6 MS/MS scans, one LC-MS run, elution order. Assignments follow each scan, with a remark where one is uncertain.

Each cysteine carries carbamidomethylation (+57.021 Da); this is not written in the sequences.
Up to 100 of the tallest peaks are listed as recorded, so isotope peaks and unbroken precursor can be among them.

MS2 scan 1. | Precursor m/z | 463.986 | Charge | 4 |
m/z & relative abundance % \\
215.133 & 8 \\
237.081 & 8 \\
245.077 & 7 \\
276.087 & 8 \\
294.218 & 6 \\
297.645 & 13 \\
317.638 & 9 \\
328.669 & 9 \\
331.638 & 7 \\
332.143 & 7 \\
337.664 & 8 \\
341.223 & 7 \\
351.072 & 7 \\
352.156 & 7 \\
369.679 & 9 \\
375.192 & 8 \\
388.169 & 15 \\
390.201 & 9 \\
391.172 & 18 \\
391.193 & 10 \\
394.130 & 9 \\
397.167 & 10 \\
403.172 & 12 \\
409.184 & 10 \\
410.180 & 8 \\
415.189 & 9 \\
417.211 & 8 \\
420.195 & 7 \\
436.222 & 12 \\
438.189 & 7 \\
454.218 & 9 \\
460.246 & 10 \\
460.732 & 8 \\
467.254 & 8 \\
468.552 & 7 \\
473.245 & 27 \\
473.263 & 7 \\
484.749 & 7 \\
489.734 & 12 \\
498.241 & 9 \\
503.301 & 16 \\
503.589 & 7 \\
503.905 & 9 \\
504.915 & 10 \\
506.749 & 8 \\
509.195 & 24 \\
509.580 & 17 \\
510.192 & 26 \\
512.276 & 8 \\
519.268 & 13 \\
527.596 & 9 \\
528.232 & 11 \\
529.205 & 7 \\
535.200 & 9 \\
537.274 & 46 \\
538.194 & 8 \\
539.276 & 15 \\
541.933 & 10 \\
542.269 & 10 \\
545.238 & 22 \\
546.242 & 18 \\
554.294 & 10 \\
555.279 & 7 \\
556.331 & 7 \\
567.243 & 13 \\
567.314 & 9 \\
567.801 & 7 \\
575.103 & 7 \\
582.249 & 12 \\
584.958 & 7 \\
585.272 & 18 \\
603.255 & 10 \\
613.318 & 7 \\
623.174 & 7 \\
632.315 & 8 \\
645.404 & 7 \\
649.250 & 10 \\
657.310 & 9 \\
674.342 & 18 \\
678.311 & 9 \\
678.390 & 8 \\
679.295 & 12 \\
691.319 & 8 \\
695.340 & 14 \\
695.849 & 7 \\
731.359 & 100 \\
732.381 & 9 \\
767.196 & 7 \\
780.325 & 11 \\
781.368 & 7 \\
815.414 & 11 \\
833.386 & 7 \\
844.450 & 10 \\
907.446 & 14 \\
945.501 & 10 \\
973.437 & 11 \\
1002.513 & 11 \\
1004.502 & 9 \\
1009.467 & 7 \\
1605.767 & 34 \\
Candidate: no confident match

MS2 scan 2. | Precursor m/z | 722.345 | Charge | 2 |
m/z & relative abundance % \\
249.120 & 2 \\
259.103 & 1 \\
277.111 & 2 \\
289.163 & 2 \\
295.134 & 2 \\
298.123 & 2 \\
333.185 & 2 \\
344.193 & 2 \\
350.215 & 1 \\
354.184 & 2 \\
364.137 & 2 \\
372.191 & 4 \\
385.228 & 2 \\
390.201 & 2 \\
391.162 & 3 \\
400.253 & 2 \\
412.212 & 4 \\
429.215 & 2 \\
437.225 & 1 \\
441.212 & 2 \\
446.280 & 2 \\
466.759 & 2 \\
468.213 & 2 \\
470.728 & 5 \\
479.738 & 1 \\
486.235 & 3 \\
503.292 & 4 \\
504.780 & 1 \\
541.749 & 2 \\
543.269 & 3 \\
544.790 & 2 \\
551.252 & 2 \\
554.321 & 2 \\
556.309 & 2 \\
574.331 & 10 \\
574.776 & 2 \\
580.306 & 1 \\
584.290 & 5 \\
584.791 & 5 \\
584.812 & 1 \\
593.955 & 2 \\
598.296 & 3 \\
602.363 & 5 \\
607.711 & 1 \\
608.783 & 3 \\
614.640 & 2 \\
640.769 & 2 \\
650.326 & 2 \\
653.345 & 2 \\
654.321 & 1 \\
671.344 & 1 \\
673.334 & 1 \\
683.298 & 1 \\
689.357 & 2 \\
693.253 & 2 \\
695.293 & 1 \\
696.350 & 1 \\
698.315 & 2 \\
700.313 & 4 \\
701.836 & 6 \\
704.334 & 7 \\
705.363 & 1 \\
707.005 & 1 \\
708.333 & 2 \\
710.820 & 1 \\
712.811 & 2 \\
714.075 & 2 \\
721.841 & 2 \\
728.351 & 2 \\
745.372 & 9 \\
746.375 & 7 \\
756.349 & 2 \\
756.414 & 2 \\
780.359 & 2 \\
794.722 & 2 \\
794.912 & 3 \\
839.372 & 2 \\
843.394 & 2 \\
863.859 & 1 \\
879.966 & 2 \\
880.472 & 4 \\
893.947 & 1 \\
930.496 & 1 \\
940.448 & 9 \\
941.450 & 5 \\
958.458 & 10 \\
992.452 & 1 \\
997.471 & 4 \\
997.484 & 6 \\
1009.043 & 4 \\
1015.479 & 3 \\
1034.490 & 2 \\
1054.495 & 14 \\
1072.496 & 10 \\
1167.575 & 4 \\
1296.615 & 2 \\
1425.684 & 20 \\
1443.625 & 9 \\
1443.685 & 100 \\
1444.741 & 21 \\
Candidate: unidentified

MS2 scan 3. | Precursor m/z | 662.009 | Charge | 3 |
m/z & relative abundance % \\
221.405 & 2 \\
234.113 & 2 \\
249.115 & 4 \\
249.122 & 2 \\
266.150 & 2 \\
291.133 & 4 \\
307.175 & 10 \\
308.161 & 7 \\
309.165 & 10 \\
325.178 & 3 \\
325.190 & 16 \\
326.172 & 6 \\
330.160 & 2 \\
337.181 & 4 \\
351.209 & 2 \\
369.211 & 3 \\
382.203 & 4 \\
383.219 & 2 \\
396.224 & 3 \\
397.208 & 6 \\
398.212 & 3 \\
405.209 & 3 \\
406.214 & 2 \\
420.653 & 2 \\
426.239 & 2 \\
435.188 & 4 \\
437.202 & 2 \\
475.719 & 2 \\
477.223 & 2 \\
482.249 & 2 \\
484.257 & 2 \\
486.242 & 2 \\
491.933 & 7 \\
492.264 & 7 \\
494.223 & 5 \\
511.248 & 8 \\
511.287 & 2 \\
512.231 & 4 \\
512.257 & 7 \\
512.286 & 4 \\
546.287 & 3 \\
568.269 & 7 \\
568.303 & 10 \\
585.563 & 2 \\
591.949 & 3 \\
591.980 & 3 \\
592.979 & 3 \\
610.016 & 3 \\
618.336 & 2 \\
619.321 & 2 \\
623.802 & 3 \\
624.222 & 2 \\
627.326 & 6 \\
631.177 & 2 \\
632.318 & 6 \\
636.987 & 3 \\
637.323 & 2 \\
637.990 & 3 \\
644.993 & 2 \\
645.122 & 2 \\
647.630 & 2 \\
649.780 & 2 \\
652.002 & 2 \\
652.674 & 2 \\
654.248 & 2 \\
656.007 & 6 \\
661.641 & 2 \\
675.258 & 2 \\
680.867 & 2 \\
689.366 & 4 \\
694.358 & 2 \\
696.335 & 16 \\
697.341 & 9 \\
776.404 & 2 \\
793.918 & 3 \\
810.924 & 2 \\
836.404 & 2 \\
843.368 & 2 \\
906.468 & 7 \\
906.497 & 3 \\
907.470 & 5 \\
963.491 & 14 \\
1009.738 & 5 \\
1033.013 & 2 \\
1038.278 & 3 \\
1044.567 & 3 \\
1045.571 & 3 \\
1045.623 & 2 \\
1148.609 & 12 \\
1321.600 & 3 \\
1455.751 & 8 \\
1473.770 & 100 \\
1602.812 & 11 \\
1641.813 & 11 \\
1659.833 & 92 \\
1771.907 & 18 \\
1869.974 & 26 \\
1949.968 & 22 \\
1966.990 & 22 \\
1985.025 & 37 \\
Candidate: NPLGEPIDGKGPIQYTER, confident, 99%
Fragment annotation:
- 1473.770: y(13)
- 1659.833: y(15)
- 1869.974: y(17)
- 696.335: y(5)
- 325.190: b(3)
- 963.491: y(8)
- 1148.609: y(10)
- 1602.812: y(14)
- 1641.813: y(15)-H2O
- 307.175: b(3)-H2O
- 697.341: y(5) M+1
- 1455.751: y(13)-H2O
- 511.248: b(5)
- 568.269: y(4)
- 308.161: b(3)-NH3
- 906.468: y(7)
- 397.208: int PLGE
- 632.318: y(11)++
- 656.007: parent-H2O+++
- 326.172: int PID
- 494.223: b(5)-NH3
- 907.470: y(7) M+1
- 382.203: b(4)
- 405.209: y(3)
- 546.287: y(9)++
- 398.212: int PLGE M+1
- 396.224: int GPIQ
- 623.802: y(11)-NH3++
- 511.287: int PIDGK
- 482.249: y(8)++
- 836.404: b(8)

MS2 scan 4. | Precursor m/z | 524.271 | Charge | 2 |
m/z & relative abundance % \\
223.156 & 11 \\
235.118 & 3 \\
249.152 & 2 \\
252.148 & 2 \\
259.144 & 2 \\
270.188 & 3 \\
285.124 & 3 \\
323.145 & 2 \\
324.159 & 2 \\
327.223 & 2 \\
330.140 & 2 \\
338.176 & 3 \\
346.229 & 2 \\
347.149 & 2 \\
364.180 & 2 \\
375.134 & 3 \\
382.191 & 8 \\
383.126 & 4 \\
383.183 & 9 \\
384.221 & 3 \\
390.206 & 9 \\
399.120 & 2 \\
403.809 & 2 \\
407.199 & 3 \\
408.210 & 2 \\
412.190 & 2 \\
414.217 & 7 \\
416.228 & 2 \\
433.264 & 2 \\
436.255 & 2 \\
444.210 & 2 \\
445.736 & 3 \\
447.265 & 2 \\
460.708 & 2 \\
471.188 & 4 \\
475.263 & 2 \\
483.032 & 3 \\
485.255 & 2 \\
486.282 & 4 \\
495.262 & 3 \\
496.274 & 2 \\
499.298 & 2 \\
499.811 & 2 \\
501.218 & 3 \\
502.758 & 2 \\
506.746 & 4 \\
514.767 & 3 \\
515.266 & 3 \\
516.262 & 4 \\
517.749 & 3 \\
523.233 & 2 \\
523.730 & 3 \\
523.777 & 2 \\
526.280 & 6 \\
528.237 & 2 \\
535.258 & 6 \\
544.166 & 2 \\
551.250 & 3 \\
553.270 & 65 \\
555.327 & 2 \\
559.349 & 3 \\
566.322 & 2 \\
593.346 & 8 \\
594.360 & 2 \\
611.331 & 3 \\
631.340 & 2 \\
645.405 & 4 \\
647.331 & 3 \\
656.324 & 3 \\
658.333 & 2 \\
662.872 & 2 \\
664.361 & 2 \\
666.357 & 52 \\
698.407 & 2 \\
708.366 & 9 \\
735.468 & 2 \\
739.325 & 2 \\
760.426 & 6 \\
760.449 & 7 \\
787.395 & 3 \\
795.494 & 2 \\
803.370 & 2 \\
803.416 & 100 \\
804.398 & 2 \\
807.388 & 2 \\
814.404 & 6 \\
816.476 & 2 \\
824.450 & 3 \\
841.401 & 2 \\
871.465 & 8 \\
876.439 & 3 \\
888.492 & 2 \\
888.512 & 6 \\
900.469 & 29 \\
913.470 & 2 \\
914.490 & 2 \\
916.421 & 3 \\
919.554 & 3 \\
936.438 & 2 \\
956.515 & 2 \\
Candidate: FPHIYASGR, confident, 98%
Fragment annotation:
- 803.416: y(7)
- 553.270: y(5)
- 666.357: y(6)
- 900.469: y(8)
- 390.206: y(4)
- 382.191: b(3)
- 535.258: y(5)-H2O
- 515.266: parent-H2O++
- 495.262: b(4)
- 235.118: int PH
- 658.333: b(5)
- 364.180: b(3)-H2O

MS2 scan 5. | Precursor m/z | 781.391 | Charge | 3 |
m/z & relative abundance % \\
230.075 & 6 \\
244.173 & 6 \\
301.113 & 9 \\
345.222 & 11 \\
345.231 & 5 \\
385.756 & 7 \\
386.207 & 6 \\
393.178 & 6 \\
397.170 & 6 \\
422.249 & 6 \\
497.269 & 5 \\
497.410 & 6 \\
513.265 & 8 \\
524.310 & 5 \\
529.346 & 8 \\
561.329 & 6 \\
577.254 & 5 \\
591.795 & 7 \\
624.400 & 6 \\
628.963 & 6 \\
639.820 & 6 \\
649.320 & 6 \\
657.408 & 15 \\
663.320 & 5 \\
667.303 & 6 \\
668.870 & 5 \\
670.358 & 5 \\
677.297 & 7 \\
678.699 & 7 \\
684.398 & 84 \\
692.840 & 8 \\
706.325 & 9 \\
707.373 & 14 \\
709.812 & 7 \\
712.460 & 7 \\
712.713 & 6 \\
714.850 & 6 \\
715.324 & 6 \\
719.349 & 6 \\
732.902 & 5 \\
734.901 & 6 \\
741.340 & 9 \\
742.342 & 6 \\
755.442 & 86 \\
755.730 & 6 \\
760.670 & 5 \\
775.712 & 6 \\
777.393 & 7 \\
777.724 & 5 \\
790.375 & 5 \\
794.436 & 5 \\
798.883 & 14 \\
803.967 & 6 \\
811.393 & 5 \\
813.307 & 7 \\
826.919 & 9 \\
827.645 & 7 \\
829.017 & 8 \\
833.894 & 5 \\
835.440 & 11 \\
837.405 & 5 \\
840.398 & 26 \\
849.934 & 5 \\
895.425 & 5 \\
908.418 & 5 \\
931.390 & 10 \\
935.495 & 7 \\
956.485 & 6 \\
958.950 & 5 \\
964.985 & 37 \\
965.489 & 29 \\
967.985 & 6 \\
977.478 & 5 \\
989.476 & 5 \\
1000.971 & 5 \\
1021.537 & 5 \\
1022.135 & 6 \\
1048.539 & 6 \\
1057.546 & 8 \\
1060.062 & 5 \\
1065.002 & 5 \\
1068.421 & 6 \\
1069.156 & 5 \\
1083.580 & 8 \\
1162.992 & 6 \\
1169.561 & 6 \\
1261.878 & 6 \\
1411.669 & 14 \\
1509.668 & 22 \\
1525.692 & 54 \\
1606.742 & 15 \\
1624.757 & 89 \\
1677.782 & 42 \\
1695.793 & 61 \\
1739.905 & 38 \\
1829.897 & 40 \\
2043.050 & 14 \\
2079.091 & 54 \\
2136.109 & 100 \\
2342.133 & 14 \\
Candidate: NN(+0.98)AIVCNIGHFDSEIQIAGLR, possible, 55%; alternatively N(+0.98)NAIVCNIGHFDSEIQIAGLR, unlikely, 20%
The fragments leave the site open.
Fragment annotation under the best match:
- 1829.897: y(16)
- 964.985: y(17)++
- 965.489: y(17)++ M+1
- 657.408: y(6)
- 835.440: y(15)++
- 345.222: y(3)
- 826.919: y(15)-NH3++
- 301.113: b(3)
- 1083.580: y(10)-H2O
- 529.346: y(5)
- 513.265: b(5)
- 956.485: y(17)-NH3++
- 397.170: b(4)-NH3
- 775.712: parent-NH3+++
- 1048.539: y(19)-NH3++
- 230.075: b(2)
- 1021.537: y(18)++

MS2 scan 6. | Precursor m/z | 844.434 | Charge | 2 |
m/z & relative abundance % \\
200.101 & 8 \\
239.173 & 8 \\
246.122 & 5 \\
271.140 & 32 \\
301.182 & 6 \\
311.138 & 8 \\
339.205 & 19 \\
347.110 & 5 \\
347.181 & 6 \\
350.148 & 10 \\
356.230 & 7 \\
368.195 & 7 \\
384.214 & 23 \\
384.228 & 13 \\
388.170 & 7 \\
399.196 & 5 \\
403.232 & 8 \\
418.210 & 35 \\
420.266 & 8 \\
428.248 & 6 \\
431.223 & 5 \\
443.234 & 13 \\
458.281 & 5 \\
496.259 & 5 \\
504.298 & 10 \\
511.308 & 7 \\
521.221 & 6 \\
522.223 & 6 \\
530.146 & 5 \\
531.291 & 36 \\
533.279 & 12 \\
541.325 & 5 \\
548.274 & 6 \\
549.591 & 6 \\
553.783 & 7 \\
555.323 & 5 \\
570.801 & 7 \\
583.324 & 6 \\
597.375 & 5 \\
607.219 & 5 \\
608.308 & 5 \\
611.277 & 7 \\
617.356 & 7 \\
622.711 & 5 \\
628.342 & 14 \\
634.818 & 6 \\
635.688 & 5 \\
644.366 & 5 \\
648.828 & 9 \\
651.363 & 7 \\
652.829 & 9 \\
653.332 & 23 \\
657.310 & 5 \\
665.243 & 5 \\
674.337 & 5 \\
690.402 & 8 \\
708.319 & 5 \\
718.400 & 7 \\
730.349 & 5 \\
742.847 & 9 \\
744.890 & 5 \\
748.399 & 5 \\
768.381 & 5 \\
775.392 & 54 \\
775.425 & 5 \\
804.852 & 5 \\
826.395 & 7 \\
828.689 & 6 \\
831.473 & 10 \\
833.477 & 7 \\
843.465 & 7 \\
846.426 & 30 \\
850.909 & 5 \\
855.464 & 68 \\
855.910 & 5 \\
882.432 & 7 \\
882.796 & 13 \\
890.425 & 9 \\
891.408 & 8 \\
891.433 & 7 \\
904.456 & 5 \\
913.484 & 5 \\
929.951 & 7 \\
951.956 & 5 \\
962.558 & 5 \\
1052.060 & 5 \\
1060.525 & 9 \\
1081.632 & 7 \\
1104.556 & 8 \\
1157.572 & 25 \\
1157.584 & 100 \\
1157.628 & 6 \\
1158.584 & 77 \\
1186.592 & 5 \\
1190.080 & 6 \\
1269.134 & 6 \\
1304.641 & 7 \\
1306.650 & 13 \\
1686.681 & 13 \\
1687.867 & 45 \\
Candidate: AQAIFPAVDPLDSTSR, likely, 75%
Fragment annotation:
- 1157.584: y(11)
- 1158.584: y(11) M+1
- 775.392: y(7)
- 1687.867: parent
- 531.291: b(5)
- 271.140: b(3)
- 628.342: b(6)
- 384.228: b(4)
- 1060.525: y(10)
- 652.829: y(12)++
- 890.425: y(8)
- 200.101: b(2)
- 1304.641: y(12)
- 356.230: a(4)
- 891.433: y(8) M+1
- 913.484: b(9)
- 744.890: y(14)++

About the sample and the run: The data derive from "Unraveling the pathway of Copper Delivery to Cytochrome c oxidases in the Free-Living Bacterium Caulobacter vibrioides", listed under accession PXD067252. The sample derives from Caulobacter vibrioides NA1000. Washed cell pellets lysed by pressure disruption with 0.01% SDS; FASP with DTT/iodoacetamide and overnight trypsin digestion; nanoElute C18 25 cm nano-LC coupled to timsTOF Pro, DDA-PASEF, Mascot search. The sample: strain: NA1000; material: whole cells. Proteins were cut into peptides with trypsin. MS instrument: timsTOF Pro.